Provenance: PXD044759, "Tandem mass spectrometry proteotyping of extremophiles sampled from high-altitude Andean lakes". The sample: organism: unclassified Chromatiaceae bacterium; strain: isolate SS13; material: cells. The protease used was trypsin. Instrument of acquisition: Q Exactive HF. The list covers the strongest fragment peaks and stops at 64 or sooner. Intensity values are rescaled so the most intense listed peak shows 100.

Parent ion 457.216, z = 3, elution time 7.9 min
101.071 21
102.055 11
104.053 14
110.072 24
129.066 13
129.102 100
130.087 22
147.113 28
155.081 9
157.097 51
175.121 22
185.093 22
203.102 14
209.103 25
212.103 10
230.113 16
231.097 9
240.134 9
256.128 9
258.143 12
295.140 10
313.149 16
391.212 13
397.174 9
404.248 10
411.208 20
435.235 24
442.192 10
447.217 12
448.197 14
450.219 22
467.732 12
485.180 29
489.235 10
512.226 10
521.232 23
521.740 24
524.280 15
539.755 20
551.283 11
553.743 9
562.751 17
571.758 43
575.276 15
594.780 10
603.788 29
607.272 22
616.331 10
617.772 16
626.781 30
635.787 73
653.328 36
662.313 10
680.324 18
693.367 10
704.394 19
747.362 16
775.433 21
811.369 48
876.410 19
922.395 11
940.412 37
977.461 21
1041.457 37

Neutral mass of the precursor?
In daltons, 1368.626, from (m/z − 1.00728) × 3.

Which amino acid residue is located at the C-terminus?
Lysine (K)

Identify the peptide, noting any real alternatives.
VGATTEMEM[+15.9949]KEK
Certainty: 99%

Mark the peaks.
101.071 (int(GA-CO)), 102.055 (Imm-E), 104.053 (Imm-M), 129.066 (int(GA)), 129.102 (a2), 130.087 (y1-NH3), 147.113 (y1), 157.097 (b2), 185.093 (int(TT-H2O)), 203.102 (int(TT)), 212.103 (int(GAT-H2O)), 230.113 (int(GAT)), 231.097 (int(TE)), 258.143 (y2-H2O), 404.248 (y3), 489.235 (y8-CH4SO^2), 512.226 (y8-H2O^2), 521.232 (y8^2), 539.755 (y9-CH4SO^2), 551.283 (y4), 562.751 (y9-H2O^2), 571.758 (y9^2), 575.276 (y10-CH4SO^2), 603.788 (y11-CH4SO^2), 607.272 (y10^2), 616.331 (y5-CH4SO), 626.781 (y11-H2O^2), 635.787 (y11^2), 662.313 (y5-H2O), 680.324 (y5), 811.369 (y6), 876.410 (y7-CH4SO), 922.395 (y7-H2O), 940.412 (y7), 977.461 (y8-CH4SO), 1041.457 (y8)

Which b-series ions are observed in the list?
b2.

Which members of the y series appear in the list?
y1, y3, y4, y5, y6, y7, y8, y9, y10 and y11.

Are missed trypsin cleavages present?
Missed cleavage count: 1; located after K10.

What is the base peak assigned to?
The m/z 129.102 peak is a2, meaning the first 2 residues (VG), charge 1+, minus CO.